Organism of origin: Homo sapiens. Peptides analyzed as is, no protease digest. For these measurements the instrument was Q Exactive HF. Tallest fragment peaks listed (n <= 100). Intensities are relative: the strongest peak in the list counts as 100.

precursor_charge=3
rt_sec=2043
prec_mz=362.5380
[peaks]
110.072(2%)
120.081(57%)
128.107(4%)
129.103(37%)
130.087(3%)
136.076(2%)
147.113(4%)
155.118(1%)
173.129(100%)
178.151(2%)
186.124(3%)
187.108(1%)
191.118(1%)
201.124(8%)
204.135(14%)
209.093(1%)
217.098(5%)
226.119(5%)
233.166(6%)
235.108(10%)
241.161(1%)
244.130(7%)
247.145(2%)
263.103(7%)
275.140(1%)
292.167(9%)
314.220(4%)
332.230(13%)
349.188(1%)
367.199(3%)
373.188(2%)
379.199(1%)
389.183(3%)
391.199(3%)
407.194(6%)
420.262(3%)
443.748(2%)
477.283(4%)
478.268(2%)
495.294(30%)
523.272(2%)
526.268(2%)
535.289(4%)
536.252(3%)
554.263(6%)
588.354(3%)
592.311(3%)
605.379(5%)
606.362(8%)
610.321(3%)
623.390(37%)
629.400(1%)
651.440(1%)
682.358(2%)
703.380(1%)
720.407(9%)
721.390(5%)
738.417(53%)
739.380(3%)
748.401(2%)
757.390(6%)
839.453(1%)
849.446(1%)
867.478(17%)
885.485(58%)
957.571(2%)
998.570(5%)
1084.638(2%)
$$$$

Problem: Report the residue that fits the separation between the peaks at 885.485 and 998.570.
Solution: Here the gap is 113.085, a match for leucine or isoleucine (L/I) with its residue mass of 113.084.

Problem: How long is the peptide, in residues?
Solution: The peptide is 9 residues long.

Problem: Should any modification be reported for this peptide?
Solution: Negative.

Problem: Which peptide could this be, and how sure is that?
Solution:
- SLFDKYKGK, secure

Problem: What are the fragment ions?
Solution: 173.129: a2 | 885.485: y7 | 120.081: imm F | 738.417: y6 | 623.390: y5 | 129.103: y1-H2O | 495.294: y4 | 867.478: y7-H2O | 204.135: y2 | 332.230: y3 | 235.108: internal FD-CO | 720.407: y6-H2O | 292.167: internal KY | 606.362: y5-NH3 | 201.124: b2 | 244.130: internal DK | 263.103: internal FD | 554.263: internal FDKY | 407.194: internal DKY | 998.570: y8 | 721.390: y6-NH3 | 314.220: y3-H2O | 477.283: y4-H2O | 535.289: internal DKYK | 147.113: y1 | 130.087: y1-NH3 | 186.124: y2-H2O | 420.262: internal KYK | 391.199: internal FDK | 136.076: imm Y | 478.268: y4-NH3 | 349.188: internal YKG | 187.108: y2-NH3